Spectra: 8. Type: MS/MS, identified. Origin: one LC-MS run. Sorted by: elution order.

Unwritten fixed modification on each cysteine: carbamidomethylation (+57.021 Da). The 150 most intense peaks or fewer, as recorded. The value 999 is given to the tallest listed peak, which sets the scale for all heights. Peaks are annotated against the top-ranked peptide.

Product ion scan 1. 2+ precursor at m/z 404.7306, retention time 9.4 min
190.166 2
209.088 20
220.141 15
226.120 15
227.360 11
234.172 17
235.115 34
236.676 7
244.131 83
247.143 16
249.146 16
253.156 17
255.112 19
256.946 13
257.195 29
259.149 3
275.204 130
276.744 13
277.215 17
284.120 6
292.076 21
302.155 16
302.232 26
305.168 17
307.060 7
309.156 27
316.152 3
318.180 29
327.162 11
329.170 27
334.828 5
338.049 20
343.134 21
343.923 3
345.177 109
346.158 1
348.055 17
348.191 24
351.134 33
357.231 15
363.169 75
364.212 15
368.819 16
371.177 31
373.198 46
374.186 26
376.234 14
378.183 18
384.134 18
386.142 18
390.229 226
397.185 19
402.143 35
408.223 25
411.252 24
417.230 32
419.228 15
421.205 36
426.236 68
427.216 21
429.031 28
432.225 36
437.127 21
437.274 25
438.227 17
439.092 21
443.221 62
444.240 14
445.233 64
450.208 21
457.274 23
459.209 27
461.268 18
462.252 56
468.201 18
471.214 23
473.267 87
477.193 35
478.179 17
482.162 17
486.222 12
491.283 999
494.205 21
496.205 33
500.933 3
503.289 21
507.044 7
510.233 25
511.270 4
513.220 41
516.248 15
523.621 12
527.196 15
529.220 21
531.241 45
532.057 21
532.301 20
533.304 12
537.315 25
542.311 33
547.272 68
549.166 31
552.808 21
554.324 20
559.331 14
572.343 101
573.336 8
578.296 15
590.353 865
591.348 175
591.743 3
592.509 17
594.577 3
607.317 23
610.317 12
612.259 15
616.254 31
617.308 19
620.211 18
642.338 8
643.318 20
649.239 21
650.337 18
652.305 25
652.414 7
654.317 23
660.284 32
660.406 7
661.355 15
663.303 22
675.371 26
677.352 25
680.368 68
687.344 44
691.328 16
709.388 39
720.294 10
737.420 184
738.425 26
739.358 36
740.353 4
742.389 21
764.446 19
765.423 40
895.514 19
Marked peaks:
internal-DK 244.13
internal-FV 247.14
y2-H2O 257.20
y2 275.20
internal-VTD 316.15
b3 318.18
internal-TDK 345.18
internal-FVT 348.19
y3 390.23
b4 419.23
y4-H2O 473.27
y4 491.28
b5-H2O 516.25
y5-H2O 572.34
y5 590.35
y6 737.42
y6 13C 738.43
Shortlist:
1. AFVTDKK, probability 99%
Elemental formula: C37H61N9O11
Mass error: -3.0 ppm
Measured neutral mass: 807.447 Da
Order not fixed by the main ion series: none

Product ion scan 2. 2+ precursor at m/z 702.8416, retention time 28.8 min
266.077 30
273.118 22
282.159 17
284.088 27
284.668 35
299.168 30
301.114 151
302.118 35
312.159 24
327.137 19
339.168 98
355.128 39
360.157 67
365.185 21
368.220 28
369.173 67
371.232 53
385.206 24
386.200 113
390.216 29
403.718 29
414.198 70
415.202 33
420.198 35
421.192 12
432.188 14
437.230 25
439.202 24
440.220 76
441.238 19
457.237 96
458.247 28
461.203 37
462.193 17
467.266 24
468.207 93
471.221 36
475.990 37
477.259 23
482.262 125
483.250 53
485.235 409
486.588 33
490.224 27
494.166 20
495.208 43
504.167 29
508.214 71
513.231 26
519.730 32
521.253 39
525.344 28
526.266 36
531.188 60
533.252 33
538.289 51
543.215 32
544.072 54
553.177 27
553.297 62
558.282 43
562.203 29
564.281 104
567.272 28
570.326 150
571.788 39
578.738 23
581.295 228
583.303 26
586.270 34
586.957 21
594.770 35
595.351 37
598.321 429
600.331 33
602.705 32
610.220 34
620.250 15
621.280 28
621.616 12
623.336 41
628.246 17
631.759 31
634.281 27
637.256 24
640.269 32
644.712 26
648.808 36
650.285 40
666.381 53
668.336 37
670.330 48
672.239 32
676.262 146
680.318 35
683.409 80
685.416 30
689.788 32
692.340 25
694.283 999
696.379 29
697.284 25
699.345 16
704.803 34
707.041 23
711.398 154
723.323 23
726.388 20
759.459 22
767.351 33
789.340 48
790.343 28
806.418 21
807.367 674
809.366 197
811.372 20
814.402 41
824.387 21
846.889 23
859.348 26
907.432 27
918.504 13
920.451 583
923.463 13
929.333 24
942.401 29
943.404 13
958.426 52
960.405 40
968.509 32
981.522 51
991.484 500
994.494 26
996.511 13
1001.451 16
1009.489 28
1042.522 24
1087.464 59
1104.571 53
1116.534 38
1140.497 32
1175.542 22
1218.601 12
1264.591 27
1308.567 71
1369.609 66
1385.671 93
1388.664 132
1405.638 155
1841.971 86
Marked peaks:
a3 273.12
b3-NH3 284.09
b3 301.11
b3 13C 302.12
a4 386.20
b4 414.20
b4 13C 415.20
a5 457.24
b5-NH3 468.21
b5 485.24
y5 508.21
a6 570.33
b6-NH3 581.30
b6 598.32
y6 637.26
a7 683.41
y7 694.28
b7 711.40
y8 807.37
y9 920.45
y10 991.48
y11 1104.57
Shortlist:
1. GENIAIIGESGCGK, probability 90%
Elemental formula: C57H97N17O22S
Mass error: -2.0 ppm
Measured neutral mass: 1403.669 Da
Order not fixed by the main ion series: G1-N3, S10-K14

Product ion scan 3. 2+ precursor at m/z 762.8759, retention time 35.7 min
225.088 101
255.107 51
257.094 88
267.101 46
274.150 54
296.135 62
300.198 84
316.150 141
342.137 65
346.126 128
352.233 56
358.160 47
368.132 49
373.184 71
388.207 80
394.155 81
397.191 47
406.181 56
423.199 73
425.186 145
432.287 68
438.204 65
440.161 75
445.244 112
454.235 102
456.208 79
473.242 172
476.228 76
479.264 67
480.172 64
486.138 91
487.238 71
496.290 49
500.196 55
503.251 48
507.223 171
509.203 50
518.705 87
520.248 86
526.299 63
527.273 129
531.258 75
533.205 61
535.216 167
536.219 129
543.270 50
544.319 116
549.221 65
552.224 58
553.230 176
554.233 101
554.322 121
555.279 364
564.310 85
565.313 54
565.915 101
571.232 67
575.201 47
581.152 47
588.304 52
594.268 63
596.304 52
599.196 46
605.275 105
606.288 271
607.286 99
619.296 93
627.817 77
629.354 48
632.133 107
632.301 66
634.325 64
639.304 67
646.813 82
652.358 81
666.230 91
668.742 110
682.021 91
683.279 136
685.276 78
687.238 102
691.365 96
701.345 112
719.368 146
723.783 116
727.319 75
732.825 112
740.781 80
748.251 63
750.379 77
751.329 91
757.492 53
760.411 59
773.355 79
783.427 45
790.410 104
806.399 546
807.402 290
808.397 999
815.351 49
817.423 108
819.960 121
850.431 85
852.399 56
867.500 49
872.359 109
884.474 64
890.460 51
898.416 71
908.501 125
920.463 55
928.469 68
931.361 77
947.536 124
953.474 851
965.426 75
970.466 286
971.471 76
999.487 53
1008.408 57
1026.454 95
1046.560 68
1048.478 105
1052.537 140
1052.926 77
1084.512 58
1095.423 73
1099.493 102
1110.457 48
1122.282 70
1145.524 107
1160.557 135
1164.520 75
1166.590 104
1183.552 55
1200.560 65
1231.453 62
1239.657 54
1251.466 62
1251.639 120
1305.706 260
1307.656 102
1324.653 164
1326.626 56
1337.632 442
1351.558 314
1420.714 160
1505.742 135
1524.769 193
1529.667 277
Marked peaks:
a5 445.24
b5-NH3 456.21
b5 473.24
b6-NH3 555.28
y5 606.29
y5 13C 607.29
y6-H2O 701.35
b7 719.37
b8 806.40
b8 13C 807.40
y8 953.47
y9 1052.54
y12 1324.65
y13-NH3 1420.71
precursor 1524.77
Shortlist:
1. SISNAVFSISSEQR, probability 90%
Elemental formula: C64H105N19O24
Mass error: -13.6 ppm
Protein: NADP oxidoreductase coenzyme F420-dependent (SAMN05444388_11030, A0A1M5SKQ9)
Taxon: Flavobacterium johnsoniae
Measured neutral mass: 1523.737 Da
Order not fixed by the main ion series: S1-I2, S3-A5, S10-R14

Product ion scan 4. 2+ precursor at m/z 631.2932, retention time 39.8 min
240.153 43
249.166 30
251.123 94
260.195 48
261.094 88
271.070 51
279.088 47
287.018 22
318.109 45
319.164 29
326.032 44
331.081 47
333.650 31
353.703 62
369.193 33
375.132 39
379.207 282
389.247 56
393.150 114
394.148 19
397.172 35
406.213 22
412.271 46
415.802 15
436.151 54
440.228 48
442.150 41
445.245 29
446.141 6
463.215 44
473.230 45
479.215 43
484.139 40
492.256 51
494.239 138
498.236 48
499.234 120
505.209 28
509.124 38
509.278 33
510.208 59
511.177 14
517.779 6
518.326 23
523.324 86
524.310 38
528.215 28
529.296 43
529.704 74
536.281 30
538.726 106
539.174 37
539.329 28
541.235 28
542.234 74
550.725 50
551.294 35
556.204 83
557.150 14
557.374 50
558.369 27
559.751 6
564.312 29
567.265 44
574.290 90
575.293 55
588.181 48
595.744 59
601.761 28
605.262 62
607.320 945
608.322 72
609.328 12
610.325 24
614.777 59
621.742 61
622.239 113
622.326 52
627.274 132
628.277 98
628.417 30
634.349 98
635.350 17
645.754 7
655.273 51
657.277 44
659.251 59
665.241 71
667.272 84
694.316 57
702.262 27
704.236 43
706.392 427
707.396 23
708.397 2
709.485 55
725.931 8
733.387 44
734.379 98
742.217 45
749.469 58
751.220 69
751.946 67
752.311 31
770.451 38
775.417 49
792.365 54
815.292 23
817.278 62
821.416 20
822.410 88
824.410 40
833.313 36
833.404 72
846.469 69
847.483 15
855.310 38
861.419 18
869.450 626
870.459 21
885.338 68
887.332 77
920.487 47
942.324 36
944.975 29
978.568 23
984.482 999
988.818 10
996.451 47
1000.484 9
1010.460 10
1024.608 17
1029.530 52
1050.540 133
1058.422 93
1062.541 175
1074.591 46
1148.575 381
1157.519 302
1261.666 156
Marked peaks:
y6++ 353.70
b3-H2O 375.13
y3 379.21
y4 494.24
b4-NH3 539.17
b4 556.20
y5 607.32
y5 13C 608.32
y5 13C2 609.33
a5 627.27
a5 13C 628.28
b5 655.27
y6 706.39
y6 13C 707.40
y6 13C2 708.40
y7 869.45
y7 13C 870.46
y8 984.48
Shortlist:
1. NYDYVIDFGR, probability 99%
Elemental formula: C58H80N14O18
Mass error: -4.5 ppm
Protein: Cell division protein FtsQ (SAMN05444388_10188, A0A1M5FU32)
Taxon: Flavobacterium johnsoniae
Measured neutral mass: 1260.572 Da
Order not fixed by the main ion series: N1-Y2, F8-R10
Likely co-fragmented peptide: VVNTLGFPIDGK [z=2] - y3 319.16, y5 529.30, y7 733.39, y8 846.47

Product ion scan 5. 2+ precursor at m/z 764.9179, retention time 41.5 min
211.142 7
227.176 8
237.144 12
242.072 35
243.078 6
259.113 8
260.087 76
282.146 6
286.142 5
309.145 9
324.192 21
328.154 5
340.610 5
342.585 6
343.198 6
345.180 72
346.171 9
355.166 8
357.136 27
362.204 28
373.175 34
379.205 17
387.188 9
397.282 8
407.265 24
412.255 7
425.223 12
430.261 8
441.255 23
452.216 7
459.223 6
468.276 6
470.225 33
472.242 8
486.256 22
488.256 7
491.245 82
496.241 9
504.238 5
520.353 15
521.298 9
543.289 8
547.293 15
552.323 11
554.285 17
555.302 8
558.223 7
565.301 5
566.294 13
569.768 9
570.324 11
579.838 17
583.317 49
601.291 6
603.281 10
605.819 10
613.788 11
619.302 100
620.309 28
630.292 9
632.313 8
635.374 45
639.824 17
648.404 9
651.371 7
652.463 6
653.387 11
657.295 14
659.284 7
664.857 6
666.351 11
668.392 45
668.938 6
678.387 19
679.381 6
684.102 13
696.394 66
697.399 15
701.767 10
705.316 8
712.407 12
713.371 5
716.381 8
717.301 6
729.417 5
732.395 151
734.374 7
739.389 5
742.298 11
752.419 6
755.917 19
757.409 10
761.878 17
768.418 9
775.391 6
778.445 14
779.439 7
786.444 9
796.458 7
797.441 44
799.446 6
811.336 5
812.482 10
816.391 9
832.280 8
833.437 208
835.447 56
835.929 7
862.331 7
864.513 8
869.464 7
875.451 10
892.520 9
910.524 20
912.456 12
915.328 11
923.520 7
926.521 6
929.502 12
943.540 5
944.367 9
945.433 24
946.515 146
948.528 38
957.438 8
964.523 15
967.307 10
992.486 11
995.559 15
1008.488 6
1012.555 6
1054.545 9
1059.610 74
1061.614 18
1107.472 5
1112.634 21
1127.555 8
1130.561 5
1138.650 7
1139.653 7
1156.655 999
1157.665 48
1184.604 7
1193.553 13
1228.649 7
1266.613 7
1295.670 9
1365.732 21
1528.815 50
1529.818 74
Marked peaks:
internal-LL 227.18
b3 260.09
internal-TIQ 343.20
y3-NH3 345.18
b4-H2O 355.17
y3 362.20
b4 373.18
b5-H2O 452.22
b5 470.23
internal-TIQE 472.24
y4 491.25
y9-H2O++ 521.30
b6-H2O 565.30
y10-NH3++ 570.32
b6 583.32
y5-H2O 601.29
y5 619.30
y5 13C 620.31
y11++ 635.37
b7-H2O 678.39
b7 696.39
b7 13C 697.40
y6 732.40
precursor-H2O++ 755.92
b8 797.44
y7 833.44
b9-H2O 892.52
b9 910.52
y8-NH3 929.50
y8 946.52
y9 1059.61
y10-H2O 1138.65
y10-H2O 13C 1139.65
y10 1156.66
y10 13C 1157.67
b12 1295.67
precursor 1528.82
precursor 13C 1529.82
Shortlist:
1. GSDLPLLTIQEQSK, probability 99%
Elemental formula: C66H113N17O24
Mass error: +4.5 ppm
Measured neutral mass: 1527.821 Da
Order not fixed by the main ion series: G1-D3, S13-K14

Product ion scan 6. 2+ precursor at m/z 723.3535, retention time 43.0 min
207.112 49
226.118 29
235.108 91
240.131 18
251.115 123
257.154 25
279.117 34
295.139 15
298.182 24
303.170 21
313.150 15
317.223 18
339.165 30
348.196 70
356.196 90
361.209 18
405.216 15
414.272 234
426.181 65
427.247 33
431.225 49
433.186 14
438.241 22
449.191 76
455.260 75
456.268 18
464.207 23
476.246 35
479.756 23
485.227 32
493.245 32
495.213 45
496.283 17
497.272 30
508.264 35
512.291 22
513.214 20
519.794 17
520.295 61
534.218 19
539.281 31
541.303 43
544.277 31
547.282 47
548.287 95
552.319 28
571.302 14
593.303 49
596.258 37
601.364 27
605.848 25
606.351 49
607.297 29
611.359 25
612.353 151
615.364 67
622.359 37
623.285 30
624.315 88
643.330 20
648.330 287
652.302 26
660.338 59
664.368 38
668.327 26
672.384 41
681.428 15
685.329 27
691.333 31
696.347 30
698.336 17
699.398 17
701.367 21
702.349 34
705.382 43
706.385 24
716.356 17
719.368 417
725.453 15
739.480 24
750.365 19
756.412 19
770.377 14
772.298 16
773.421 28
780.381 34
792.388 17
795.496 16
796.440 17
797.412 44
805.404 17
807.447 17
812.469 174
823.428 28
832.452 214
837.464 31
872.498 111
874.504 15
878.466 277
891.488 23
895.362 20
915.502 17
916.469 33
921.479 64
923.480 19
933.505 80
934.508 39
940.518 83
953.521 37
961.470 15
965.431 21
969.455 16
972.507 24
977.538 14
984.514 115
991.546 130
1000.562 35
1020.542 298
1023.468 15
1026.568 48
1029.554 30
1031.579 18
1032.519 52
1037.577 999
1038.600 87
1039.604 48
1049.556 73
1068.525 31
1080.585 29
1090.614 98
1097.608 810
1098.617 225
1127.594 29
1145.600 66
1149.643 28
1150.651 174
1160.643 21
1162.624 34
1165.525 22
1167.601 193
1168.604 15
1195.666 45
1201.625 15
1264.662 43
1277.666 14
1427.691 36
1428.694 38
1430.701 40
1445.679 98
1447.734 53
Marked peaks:
b2 279.12
b3 426.18
y4 476.25
b4 513.21
y5 547.28
b5-H2O 596.26
y6 648.33
y7-NH3 702.35
y7 719.37
b7-H2O 780.38
y8 832.45
y9-NH3 916.47
y9 933.51
y9 13C 934.51
y10 1020.54
y11 1167.60
y11 13C 1168.60
Shortlist:
1. FMFSTLATADSVR, probability 99%
Elemental formula: C64H100N16O20S
Mass error: -6.6 ppm
Measured neutral mass: 1444.692 Da
Order not fixed by the main ion series: F1-M2, D10-R13
Likely co-fragmented peptide: INQVLPLEGFSTK [z=2] - b4 455.26, y5 539.28, y6 668.33, y8 878.47, y9 991.55, y10 1090.61

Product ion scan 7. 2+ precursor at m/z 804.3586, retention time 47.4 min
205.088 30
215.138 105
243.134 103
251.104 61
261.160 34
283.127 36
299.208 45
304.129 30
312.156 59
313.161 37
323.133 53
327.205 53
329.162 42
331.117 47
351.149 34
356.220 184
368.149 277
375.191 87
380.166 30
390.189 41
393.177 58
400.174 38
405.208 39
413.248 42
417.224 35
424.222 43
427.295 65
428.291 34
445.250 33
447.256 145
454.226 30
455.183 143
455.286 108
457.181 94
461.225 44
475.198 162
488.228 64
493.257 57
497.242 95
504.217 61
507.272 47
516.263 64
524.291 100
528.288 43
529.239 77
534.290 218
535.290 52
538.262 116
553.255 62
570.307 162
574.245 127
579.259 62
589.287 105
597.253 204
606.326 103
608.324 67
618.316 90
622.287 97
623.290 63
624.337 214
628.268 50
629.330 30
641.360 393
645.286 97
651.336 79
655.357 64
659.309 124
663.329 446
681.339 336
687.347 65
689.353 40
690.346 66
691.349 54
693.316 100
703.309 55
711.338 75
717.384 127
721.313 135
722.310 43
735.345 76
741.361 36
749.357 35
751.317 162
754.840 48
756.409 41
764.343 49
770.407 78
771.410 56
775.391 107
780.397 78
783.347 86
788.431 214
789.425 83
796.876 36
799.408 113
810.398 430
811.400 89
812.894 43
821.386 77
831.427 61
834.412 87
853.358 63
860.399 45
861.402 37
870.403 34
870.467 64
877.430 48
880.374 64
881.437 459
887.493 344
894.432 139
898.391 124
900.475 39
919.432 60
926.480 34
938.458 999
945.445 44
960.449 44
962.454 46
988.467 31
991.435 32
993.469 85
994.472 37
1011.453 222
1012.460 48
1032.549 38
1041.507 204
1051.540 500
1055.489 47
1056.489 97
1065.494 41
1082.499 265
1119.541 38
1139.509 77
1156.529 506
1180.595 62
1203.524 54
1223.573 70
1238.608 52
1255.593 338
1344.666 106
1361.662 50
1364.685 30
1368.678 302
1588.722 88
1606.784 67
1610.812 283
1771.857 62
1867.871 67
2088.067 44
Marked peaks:
b3-H2O 312.16
y3 368.15
y4 455.18
y6 597.25
b6 751.32
b7-H2O 880.37
b7 898.39
b8-H2O 993.47
b8-H2O 13C 994.47
b8 1011.45
b8 13C 1012.46
b9 1082.50
Shortlist:
1. EVTYEEFIAASYGE, probability 90%
Elemental formula: C73H102N14O27
Mass error: -0.8 ppm
Measured neutral mass: 1606.703 Da
Order not fixed by the main ion series: E1-E6, Y12-E14
Likely co-fragmented peptide: VGAVNSIFVGSSNELGAFESGATAK [z=3] - b4 327.21, y5 447.26, y6 534.29, b7 641.36, y7 663.33, b8 788.43, y8 810.40, y9 881.44, y10 938.46, y11 1051.54, y12 1180.60, y18 1771.86

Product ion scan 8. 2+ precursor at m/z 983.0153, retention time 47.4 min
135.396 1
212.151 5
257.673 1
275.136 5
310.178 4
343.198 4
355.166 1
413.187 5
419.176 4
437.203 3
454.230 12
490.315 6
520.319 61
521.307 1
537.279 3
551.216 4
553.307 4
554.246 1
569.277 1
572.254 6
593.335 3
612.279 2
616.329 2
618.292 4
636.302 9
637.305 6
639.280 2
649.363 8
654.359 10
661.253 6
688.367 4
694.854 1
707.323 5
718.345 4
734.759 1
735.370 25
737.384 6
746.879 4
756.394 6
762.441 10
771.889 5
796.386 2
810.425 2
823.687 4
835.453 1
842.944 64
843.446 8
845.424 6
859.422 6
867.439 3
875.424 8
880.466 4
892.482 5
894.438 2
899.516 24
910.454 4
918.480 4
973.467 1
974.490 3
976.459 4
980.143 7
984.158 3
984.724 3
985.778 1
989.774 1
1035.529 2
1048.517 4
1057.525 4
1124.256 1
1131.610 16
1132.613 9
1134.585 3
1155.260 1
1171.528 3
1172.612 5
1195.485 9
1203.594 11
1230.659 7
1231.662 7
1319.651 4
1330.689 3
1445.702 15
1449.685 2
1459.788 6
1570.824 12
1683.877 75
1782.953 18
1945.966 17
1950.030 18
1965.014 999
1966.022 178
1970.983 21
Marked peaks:
y2 310.18
y4 520.32
b6-H2O 618.29
b6 636.30
b6 13C 637.31
y5 649.36
b7-NH3 718.35
b7 735.37
y6 762.44
b14++ 771.89
y7 899.52
y16-H2O++ 918.48
precursor-NH3++ 974.49
b10-H2O 1048.52
y9 1131.61
y9 13C 1132.61
b11 1203.59
y10 1230.66
y10 13C 1231.66
b13 1445.70
y14 1683.88
y15 1782.95
precursor 1965.01
precursor 13C 1966.02
Shortlist:
1. (pyro)-QAVPQEVVTMHIEPLYK, probability 90%
Elemental formula: C90H141N21O26S
Mass error: +4.2 ppm
Protein: PAS domain S-box-containing protein (SAMN05444388_105270, A0A1M7BGP5)
Taxon: Flavobacterium johnsoniae
Measured neutral mass: 1964.016 Da
Order not fixed by the main ion series: Q1-A2, P4-E6, T9-M10, Y16-K17

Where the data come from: The analysed material came from Flavobacterium johnsoniae. Outer membrane fractions of Flavobacterium johnsoniae wild type and lolA1 or lolB1 deletion strains grown in rich CYE medium were compared by label-free proteomics. The aim was to see which outer membrane proteins and lipoproteins, especially gliding and Type IX secretion components, depend on LolA1 and LolB1. Peptides were generated by digestion with trypsin. The instrument in this experiment was timsTOF Pro.